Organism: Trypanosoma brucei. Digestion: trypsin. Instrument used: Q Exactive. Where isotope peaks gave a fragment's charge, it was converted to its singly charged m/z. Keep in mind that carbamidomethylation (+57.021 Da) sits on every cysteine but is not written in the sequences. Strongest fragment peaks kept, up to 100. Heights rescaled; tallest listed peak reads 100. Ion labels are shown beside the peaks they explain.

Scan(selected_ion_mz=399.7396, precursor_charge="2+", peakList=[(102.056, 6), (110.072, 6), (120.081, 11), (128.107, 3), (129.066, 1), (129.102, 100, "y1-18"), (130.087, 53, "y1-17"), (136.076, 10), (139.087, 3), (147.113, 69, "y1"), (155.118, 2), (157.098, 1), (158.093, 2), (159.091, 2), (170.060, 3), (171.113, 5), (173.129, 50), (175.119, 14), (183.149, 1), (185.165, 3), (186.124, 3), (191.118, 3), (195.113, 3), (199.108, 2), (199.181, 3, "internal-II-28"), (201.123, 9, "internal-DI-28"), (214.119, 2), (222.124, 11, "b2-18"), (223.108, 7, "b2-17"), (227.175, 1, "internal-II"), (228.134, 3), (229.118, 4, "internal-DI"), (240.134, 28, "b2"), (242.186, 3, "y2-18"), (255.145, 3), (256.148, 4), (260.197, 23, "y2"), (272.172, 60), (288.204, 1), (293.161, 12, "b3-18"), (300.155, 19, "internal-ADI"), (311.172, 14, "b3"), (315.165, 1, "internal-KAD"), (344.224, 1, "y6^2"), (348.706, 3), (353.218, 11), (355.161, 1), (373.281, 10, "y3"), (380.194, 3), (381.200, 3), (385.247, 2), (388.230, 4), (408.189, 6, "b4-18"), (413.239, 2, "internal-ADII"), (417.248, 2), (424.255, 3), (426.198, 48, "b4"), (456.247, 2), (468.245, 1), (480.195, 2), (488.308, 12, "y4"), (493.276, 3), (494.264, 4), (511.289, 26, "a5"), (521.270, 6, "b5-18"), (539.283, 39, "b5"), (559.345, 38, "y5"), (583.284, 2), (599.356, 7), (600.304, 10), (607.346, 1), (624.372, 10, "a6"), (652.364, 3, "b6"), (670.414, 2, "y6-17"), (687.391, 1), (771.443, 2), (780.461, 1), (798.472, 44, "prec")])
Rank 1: (pyro)-QKADIIK
Probability correct: 0.99
Modified residues: cyclisation to pyroglutamate on the N-terminus; Calculated mass: 797.4647 Da; Explained intensity: 68%; Protein's organism: Trypanosoma brucei; Measured neutral mass: 797.465 Da